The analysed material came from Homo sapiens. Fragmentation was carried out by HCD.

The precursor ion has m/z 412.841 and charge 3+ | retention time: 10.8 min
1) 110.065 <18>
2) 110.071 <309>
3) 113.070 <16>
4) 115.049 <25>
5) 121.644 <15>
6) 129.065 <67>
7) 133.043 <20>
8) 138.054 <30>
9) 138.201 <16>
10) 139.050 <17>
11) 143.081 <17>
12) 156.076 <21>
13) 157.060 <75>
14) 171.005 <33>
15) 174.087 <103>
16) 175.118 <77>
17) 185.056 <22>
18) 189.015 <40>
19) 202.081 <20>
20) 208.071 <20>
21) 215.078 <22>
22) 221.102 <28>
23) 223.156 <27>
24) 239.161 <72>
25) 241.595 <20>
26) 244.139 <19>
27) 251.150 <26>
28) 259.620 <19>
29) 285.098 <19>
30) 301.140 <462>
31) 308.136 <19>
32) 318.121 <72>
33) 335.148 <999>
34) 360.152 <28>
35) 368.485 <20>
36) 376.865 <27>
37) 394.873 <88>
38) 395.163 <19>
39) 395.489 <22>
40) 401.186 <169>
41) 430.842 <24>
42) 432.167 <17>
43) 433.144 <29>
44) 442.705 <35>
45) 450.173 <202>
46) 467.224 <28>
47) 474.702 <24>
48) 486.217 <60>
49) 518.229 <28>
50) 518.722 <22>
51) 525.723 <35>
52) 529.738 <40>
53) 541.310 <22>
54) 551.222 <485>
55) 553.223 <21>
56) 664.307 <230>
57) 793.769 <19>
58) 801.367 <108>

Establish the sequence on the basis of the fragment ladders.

The precursor's neutral mass is 1235.501 Da, given m/z 412.841 and charge 3+.

y series, C-terminal end first, starting from the mass of water plus a proton (19.018):
y1 175.118: +156.100 = R
y2 335.148: +160.030 = C(+57.02)
y3 450.173: +115.025 = D
y4 551.222: +101.049 = T
y5 664.307: +113.085 = L/I
y6 801.367: +137.060 = H
Last y -> MH+ (whole peptide): 435.14 = an unresolved gap

Sequence with mass gaps: [435.14]HLTDC(+57.02)R. I and L are not distinguished.

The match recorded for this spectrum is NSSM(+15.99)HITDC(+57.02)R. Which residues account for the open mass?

NSSM(+15.99) accounts for the 435.14 gap (calc. 435.142).
The peptide's calculated mass is 1235.502 Da.

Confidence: secure, 99%
Explained peaks:
m/z 110.071: immonium H
m/z 133.043: immonium C(cam)
m/z 174.087: a2
m/z 175.118: y1
m/z 185.056: b2-NH3
m/z 202.081: b2
m/z 223.156: internal-HI-CO
m/z 251.150: internal-HI
m/z 285.098: internal-M(+15.99)H
m/z 318.121: y2-NH3
m/z 335.148: y2
m/z 401.186: y6 2+
m/z 432.167: y3-H2O
m/z 433.144: y3-NH3
m/z 442.705: y7-CH4SO 2+
m/z 450.173: y3
m/z 467.224: internal-HITD
m/z 474.702: y7 2+
m/z 551.222: y4
m/z 553.223: y9-NH3 2+
m/z 664.307: y5
m/z 801.367: y6